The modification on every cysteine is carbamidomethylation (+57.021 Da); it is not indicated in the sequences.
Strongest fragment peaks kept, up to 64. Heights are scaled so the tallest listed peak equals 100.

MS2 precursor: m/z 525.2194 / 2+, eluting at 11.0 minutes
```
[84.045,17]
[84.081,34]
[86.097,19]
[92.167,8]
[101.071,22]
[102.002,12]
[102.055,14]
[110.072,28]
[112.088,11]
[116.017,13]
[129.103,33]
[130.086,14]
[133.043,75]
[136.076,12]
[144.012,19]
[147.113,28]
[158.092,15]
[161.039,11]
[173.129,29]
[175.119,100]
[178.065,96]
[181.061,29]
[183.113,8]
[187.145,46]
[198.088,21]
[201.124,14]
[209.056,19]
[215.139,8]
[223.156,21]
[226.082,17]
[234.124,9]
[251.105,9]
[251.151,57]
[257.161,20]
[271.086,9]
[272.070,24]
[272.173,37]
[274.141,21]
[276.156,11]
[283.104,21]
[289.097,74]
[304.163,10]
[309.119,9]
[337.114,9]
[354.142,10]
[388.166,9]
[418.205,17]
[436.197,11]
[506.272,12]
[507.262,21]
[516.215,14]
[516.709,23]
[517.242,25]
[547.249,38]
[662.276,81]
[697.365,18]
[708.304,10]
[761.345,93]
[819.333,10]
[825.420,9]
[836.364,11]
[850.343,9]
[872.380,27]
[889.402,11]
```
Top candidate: CQVDENER
Probability: 0.99
Runners-up: -
PTMs: only the fixed ones; Monoisotopic mass: 1048.4244 Da; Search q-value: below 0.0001; Species: Mus musculus; Observed mass: 1048.424 Da; Residues whose order the peaks leave open: none
Peak identities:
m/z 84.045: Imm-E-H2O
m/z 101.071: Imm-Q
m/z 102.055: Imm-E
m/z 112.088: Imm-R-NH3
m/z 133.043: a(1)
m/z 158.092: y(1)-NH3
m/z 175.119: y(1)
m/z 271.086: b(2)-H2O
m/z 272.070: b(2)-NH3
m/z 289.097: b(2)
m/z 304.163: y(2)
m/z 388.166: b(3)
m/z 418.205: y(3)
m/z 436.197: y(7)-H2O^2+
m/z 516.215: prec-H2O^2+
m/z 516.709: prec-NH3^2+
m/z 547.249: y(4)
m/z 662.276: y(5)
m/z 761.345: y(6)
m/z 872.380: y(7)-NH3
m/z 889.402: y(7)

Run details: The sample was sourced from Mus musculus. Sample conditions: material: brain tryptic digest; dose: 100 ng peptide injected. The proteins had been digested by trypsin. Acquired on Q Exactive with HCD.